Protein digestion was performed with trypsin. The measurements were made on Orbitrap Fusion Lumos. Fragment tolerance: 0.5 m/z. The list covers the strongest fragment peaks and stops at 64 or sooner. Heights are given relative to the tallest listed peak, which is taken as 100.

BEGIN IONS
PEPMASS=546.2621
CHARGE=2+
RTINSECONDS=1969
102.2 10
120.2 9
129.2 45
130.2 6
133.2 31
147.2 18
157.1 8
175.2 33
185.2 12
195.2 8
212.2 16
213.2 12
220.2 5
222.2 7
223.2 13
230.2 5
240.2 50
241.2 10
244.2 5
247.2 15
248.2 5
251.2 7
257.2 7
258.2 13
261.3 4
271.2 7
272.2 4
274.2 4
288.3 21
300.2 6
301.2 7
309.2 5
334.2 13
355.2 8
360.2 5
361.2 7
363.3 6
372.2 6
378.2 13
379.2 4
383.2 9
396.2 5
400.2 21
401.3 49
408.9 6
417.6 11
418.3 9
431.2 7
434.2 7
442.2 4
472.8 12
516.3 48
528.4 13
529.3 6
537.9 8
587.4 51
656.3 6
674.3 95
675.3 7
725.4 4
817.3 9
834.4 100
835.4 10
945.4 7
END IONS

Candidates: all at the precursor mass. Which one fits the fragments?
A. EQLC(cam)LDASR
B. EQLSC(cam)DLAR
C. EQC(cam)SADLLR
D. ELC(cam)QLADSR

C.

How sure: high, 99%
Peak labels: 175.2 -> y1 +R, 288.3 -> y2 +L, 401.3 -> y3 +L, 516.3 -> y4 +D, 587.4 -> y5 +A, 674.3 -> y6 +S, 834.4 -> y7 +C(cam), 258.2 -> b2 +EQ, 157.1 -> y1-H2O, 271.2 -> y2-NH3, 817.3 -> y7-NH3, 472.8 -> y8-H2O++, 240.2 -> b2-H2O, 400.2 -> b3-H2O, 102.2 -> a1, 230.2 -> a2, 675.3 -> y6 isotope, 835.4 -> y7 isotope